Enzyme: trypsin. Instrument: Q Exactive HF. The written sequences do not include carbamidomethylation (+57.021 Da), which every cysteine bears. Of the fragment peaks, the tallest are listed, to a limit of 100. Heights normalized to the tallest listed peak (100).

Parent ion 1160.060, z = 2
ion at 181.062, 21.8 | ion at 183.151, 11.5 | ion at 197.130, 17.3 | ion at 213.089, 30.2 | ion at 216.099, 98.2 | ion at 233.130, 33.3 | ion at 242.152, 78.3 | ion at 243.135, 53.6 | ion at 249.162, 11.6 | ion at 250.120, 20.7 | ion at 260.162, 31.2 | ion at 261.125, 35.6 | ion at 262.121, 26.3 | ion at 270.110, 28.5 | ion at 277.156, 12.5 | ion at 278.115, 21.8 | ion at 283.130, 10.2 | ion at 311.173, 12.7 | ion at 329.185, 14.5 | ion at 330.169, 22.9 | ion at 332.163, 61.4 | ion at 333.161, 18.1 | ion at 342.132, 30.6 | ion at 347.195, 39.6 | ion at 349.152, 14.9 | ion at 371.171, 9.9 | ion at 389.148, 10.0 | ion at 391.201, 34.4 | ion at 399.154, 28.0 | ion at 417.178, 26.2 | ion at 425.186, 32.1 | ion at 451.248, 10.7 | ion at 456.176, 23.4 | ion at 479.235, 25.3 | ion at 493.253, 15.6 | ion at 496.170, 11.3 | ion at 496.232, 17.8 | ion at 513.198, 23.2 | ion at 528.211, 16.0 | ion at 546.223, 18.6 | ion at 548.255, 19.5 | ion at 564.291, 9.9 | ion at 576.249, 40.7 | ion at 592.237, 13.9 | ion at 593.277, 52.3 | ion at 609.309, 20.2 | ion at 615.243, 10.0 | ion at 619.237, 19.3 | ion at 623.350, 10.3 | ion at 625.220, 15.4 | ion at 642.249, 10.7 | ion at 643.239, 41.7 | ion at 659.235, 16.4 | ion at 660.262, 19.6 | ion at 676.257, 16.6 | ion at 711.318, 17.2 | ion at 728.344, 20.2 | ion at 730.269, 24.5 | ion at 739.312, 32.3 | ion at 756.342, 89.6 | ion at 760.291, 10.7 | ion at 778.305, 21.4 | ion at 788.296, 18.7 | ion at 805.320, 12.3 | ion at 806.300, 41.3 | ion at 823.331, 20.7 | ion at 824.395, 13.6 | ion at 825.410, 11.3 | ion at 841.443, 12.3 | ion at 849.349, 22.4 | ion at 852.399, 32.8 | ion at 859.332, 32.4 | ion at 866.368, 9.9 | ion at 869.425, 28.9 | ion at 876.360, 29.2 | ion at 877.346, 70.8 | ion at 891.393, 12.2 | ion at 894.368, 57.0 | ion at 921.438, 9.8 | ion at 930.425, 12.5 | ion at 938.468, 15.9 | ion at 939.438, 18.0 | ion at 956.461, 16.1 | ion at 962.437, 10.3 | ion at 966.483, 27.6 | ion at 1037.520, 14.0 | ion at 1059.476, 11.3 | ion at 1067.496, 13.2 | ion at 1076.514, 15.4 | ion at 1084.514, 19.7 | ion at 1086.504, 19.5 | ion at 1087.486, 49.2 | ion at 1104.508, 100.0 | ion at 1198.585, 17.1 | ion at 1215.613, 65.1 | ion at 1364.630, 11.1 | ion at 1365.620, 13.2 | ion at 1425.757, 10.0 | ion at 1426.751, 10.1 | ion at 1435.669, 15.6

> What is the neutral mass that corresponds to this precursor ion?
The expression (m/z − 1.00728) × 2 evaluates to 2318.105 Da.

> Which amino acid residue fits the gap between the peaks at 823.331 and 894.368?
Taking the difference yields 71.037, in agreement with alanine (A), residue mass 71.037.

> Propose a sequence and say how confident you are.
FGPDENYAPIPYAFNYLSQL
Match confidence: almost certain

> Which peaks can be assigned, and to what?
242.15 = y2-H2O, 243.14 = y2-NH3, 260.16 = y2, 270.11 = int. GPD, 329.19 = y3-H2O, 330.17 = y3-NH3, 332.16 = int. YAP, 333.16 = int. AFN, 342.13 = int. PDE, 347.20 = y3, 349.15 = int. NYA, 391.20 = int. NYL, 399.15 = int. GPDE, 417.18 = b4, 425.19 = int. FNY, 456.18 = int. PDEN, 479.24 = int. PYAF, 528.21 = b5-H2O, 546.22 = b5, 593.28 = int. PYAFN, 619.24 = int. PDENY, 623.35 = y5, 643.24 = b6-NH3, 660.26 = b6, 756.34 = int. PYAFNY, 805.32 = b7-H2O, 806.30 = b7-NH3, 823.33 = b7, 866.37 = a8, 876.36 = b8-H2O, 877.35 = b8-NH3, 894.37 = b8, 938.47 = y8-NH3, 1076.51 = a10, 1086.50 = b10-H2O, 1087.49 = b10-NH3, 1104.51 = b10, 1198.59 = y10-NH3, 1215.61 = y10, 1364.63 = b12, 1425.76 = y12, 1426.75 = y12 M+1, 1435.67 = b13

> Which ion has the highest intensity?
m/z 1104.508 is identified as b10, representing the first 10 residues (FGPDENYAPI), charge 1+.

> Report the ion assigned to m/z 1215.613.
Peak at m/z 1215.613, assigned y10: the last 10 residues (PYAFNYLSQL), charge 1+.